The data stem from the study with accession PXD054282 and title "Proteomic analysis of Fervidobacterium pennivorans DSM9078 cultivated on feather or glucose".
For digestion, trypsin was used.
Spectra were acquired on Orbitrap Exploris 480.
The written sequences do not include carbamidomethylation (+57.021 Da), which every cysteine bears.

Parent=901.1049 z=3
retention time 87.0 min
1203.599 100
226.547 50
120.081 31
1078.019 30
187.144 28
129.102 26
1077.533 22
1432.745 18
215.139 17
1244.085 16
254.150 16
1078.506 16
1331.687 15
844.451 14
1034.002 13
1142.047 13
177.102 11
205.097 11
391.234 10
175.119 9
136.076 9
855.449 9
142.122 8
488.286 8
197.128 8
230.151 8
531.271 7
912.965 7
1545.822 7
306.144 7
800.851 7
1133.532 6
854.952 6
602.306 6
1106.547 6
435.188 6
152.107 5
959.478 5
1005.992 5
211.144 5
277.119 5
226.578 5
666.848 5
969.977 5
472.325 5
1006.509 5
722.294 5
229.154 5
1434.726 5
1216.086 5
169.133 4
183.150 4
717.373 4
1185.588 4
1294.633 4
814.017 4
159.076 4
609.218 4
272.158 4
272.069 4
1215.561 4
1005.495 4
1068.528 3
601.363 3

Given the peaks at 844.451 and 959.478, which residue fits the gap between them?
Observed 115.027, residue mass 115.027, matched to aspartate (D).

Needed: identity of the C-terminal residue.
Arginine (R)

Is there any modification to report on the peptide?
Negative.

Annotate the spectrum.
y10+ 1203.599, immonium F 120.081, a2+ 187.144, y19++ 1077.533, y12+ 1432.745, b2+ 215.139, y22++ 1244.085, b3-H2O+ 254.150, y11+ 1331.687, y7+ 844.451, y18++ 1034.002, y20++ 1142.047, int(GF-CO) 177.102, int(GF) 205.097, y1+ 175.119, immonium Y 136.076, y14++ isotope 855.449, b2-H2O+ 197.128, int(TK) 230.151, y13+ 1545.822, int(TGF) 306.144, y20-NH3++ 1133.532, y14++ 854.952, y10++ 602.306, y9+ 1106.547, int(TGFE) 435.188, y8+ 959.478, y17++ isotope 1005.992, int(FE) 277.119, y16++ 969.977, y4+ 472.325, y10-H2O+ 1185.588, int(TG) 159.076, b3+ 272.158, y21++ 1215.561, y17++ 1005.495, y19-H2O++ 1068.528, y5+ 601.363

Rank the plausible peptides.
LTGFESGADDYLTKPFDNEELLAR, 99%

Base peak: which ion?
At m/z 1203.599: y10+, corresponding to the last 10 residues (PFDNEELLAR), charge 1+.